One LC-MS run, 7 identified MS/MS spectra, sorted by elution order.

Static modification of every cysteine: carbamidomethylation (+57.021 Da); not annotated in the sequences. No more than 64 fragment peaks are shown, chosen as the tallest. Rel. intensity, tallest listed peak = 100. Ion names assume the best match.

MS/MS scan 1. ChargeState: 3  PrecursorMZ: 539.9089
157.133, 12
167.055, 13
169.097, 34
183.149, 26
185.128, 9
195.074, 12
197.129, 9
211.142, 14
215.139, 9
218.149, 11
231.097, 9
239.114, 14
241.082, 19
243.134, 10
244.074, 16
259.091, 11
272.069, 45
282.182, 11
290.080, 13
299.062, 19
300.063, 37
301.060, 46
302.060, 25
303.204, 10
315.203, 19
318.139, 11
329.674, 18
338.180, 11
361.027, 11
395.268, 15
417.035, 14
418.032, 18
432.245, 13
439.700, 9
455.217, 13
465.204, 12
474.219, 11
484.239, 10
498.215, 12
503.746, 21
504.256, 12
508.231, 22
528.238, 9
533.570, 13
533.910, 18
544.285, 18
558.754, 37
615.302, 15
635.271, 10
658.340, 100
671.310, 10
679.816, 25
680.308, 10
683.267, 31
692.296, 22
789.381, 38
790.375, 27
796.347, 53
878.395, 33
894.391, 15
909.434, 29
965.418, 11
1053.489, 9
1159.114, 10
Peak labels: 338.18 -> y(2)+ +YR, 498.22 -> y(3)+ +C, 635.27 -> y(4)+ +H, 318.14 -> y(4)++, 692.30 -> y(5)+ +G, 878.40 -> y(7)+ +SV, 439.70 -> y(7)++, 508.23 -> y(8)++ +H, 558.75 -> y(9)++ +T, 615.30 -> y(10)++ +I, 679.82 -> y(11)++ +E, 259.09 -> b(2)+ +EE, 671.31 -> y(11)-NH3++, 241.08 -> b(2)-H2O+, 231.10 -> a(2)+, 533.57 -> precursor-H2O+++
Top candidate: EEEITHSVGHCYR isolated at M+1, 0.99
PTMs: only the fixed ones; Matched intensity: 22%; Order not fixed by the main ion series: S7-V8, Y12-R13

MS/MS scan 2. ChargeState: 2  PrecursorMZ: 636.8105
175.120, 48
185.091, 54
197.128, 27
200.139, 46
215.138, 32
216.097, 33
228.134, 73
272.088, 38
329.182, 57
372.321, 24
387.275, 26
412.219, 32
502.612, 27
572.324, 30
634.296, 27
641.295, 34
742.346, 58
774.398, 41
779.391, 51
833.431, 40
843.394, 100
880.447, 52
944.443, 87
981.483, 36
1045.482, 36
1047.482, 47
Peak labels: 641.30 -> y(5)+, 742.35 -> y(6)+ +T, 843.39 -> y(7)+ +T, 944.44 -> y(8)+ +T, 1045.48 -> y(9)+ +T, 228.13 -> b(3)+ +GGL, 329.18 -> b(4)+ +T, 779.39 -> y(7)-CH4SO+, 981.48 -> y(9)-CH4SO+, 412.22 -> b(5)-H2O+, 200.14 -> a(3)+, 197.13 -> LT-H2O internal, 215.14 -> LT internal
Top candidate: GGLTTTTAEM[Oxidation]FK, 0.90
PTMs: oxidation on M10; Matched intensity: 58%; Order not fixed by the main ion series: G1-L3, A8-K12

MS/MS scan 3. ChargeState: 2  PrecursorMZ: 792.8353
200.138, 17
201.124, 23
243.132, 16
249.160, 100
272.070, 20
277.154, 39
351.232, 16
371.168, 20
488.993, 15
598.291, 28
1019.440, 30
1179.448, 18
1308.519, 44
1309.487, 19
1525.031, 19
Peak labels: 371.17 -> y(3)+ +SHQ, 598.29 -> y(5)+ +VQ, 1019.44 -> y(8)+ +YEE, 1308.52 -> y(10)+ +EC, 277.15 -> b(2)+ +YI, 249.16 -> a(2)+, 243.13 -> IE internal
Top candidate: YIECYEEVQSHQ, 0.90
PTMs: only the fixed ones; Matched intensity: 65%; Order not fixed by the main ion series: Y1-I2, E3-C4, Y5-E7, V8-Q9, S10-Q12

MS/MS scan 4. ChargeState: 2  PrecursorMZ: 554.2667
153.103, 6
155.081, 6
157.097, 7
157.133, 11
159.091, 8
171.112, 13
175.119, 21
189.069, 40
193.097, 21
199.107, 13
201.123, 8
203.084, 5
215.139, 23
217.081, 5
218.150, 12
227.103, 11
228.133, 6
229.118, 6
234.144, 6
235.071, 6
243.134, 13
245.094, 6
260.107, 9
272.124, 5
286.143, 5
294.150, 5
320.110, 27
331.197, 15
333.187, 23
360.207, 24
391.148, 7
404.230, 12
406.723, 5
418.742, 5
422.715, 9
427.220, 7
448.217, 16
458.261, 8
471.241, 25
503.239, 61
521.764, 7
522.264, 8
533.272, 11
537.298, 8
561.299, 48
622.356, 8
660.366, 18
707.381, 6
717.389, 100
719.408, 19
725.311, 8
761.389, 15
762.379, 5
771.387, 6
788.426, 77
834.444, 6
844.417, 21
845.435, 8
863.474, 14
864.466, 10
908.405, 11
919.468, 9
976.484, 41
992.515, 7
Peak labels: 175.12 -> y(1)+ +R, 333.19 -> y(3)+ +SA, 448.22 -> y(4)+ +D, 561.30 -> y(5)+ +L, 660.37 -> y(6)+ +V, 717.39 -> y(7)+ +G, 788.43 -> y(8)+ +A, 919.47 -> y(9)+ +M, 976.48 -> y(10)+ +G, 189.07 -> b(2)+ +MG, 320.11 -> b(3)+ +M, 391.15 -> b(4)+ +A, 157.10 -> GV internal, 201.12 -> LD-CO internal, 203.08 -> MA internal, 228.13 -> AGV internal, 229.12 -> LD internal, 260.11 -> GMA internal
Top candidate: MGMAGVLDSAR, 0.99
PTMs: none; Matched intensity: 47%; Order not fixed by the main ion series: S9-A10

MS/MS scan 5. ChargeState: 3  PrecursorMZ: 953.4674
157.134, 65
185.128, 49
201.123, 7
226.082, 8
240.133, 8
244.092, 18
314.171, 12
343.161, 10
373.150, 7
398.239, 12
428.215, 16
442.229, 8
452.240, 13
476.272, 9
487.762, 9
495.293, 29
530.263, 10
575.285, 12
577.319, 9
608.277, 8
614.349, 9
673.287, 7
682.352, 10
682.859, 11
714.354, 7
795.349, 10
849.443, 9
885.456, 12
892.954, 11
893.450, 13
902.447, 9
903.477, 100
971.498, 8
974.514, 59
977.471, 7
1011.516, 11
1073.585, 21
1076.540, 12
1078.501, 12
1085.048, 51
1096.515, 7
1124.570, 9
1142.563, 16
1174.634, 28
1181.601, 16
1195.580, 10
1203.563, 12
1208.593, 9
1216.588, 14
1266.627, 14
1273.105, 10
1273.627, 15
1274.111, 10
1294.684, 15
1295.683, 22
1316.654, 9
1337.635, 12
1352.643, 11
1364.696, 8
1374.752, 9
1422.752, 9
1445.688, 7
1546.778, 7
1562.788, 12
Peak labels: 476.27 -> y(4)+, 577.32 -> y(5)+ +T, 903.48 -> y(8)+ +PTQ, 452.24 -> y(8)++, 974.51 -> y(9)+ +A, 487.76 -> y(9)++, 1073.59 -> y(10)+ +V, 1174.63 -> y(11)+ +T, 1374.75 -> y(13)+ +SI, 892.95 -> y(17)++, 1085.05 -> y(21)++, 1142.56 -> y(22)++ +D, 1273.11 -> y(24)++ +NF, 1337.64 -> y(25)++ +E, 185.13 -> b(2)+ +AI, 314.17 -> b(3)+ +E, 428.22 -> b(4)+ +N, 575.29 -> b(5)+ +F, 1076.54 -> y(21)-NH3++, 673.29 -> b(6)-NH3+, 157.13 -> a(2)+, 201.12 -> SI internal, 226.08 -> EN-H2O internal, 244.09 -> EN internal, 893.45 -> y(17)++ 13C
Top candidate: AIENFDPMGVHTGDSITVAPTQTLTDK, 0.99
PTMs: none; Matched intensity: 58%; Order not fixed by the main ion series: A1-I2, P7-V10, H11-D14, S15-I16, P20-Q22, L24-K27

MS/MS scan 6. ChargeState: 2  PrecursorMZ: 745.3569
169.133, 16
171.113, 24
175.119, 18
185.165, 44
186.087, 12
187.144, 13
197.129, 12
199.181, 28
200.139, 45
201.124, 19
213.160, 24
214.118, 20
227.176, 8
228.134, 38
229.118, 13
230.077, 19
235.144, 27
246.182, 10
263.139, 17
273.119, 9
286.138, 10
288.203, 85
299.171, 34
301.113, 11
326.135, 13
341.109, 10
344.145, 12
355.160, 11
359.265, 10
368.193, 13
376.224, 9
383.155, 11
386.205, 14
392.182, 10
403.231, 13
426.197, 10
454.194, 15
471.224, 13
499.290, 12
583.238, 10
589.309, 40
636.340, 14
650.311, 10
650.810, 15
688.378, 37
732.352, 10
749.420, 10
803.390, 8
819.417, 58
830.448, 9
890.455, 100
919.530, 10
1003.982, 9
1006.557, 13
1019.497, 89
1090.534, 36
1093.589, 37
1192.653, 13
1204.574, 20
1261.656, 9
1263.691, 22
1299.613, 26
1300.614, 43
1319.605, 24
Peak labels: 175.12 -> y(1)+ +R, 288.20 -> y(2)+ +L, 403.23 -> y(3)+ +D, 589.31 -> y(4)+ +W, 688.38 -> y(5)+ +V, 819.42 -> y(6)+ +M, 890.46 -> y(7)+ +A, 1019.50 -> y(8)+ +E, 1090.53 -> y(9)+ +A, 1204.57 -> y(10)+ +N, 1319.61 -> y(11)+ +D, 171.11 -> b(2)+ +GI, 286.14 -> b(3)+ +D, 471.22 -> b(5)+ +NA, 386.21 -> y(3)-NH3+, 383.16 -> b(4)-NH3+, 454.19 -> b(5)-NH3+, 583.24 -> b(6)-NH3+, 186.09 -> NA internal, 201.12 -> ID-CO internal, 229.12 -> ID internal, 230.08 -> DN internal, 301.11 -> DNA internal
Top candidate: GIDNAEAMVWDLR, 0.99
PTMs: none; Matched intensity: 49%; Order not fixed by the main ion series: G1-I2

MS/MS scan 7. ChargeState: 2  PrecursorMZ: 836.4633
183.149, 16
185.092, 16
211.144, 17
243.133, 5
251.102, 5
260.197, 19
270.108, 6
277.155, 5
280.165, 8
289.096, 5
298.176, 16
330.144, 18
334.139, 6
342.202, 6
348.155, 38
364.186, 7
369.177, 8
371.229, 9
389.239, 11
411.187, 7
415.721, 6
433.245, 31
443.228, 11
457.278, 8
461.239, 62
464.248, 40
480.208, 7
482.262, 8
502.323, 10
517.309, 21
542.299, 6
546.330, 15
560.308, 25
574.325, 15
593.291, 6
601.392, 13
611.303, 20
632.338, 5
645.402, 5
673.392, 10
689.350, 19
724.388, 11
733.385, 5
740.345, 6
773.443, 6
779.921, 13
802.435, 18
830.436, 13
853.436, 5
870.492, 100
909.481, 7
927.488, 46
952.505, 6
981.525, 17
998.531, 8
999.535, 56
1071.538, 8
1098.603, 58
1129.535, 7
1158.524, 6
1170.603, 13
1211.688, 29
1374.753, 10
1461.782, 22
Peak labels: 260.20 -> y(2)+ +IK, 389.24 -> y(3)+ +E, 502.32 -> y(4)+ +I, 601.39 -> y(5)+ +V, 773.44 -> y(7)+ +GD, 870.49 -> y(8)+ +P, 999.54 -> y(9)+ +E, 1098.60 -> y(10)+ +V, 1211.69 -> y(11)+ +L, 1374.75 -> y(12)+ +Y, 1461.78 -> y(13)+ +S, 779.92 -> y(14)++ +P, 211.14 -> b(2)+ +IP, 298.18 -> b(3)+ +S, 461.24 -> b(4)+ +Y, 574.33 -> b(5)+ +L, 673.39 -> b(6)+ +V, 802.44 -> b(7)+ +E, 1071.54 -> b(10)+ +PGD, 1170.60 -> b(11)+ +V, 371.23 -> y(3)-H2O+, 981.53 -> y(9)-H2O+, 280.17 -> b(3)-H2O+, 443.23 -> b(4)-H2O+, 183.15 -> a(2)+, 433.25 -> a(4)+, 546.33 -> a(5)+, 185.09 -> PS internal, 243.13 -> IE internal, 251.10 -> SY internal, 270.11 -> PGD internal, 277.16 -> YL internal, 330.14 -> PSY-H2O internal, 342.20 -> LVE internal, 348.16 -> PSY internal, 364.19 -> SYL internal, 369.18 -> PGDV internal, 482.26 -> PGDVI internal, 560.31 -> PSYLV internal, 611.30 -> PGDVIE internal, 689.35 -> PSYLVE internal
Top candidate: IPSYLVEPGDVIEIK, 0.99
PTMs: none; Matched intensity: 77%; Order not fixed by the main ion series: G9-D10, I14-K15

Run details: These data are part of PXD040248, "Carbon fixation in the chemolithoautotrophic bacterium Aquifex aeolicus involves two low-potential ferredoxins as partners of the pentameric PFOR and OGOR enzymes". Material from Aquifex aeolicus was analysed. The sample: strain: VF5; material: cells; medium: SME mineral medium with thiosulfate under H2/CO2; time: late exponential phase; extract: total protein extract (5% SDS), S-Trap digestion. The proteins had been digested by trypsin. The mass spectrometer used was Q Exactive, with HCD as the fragmentation method.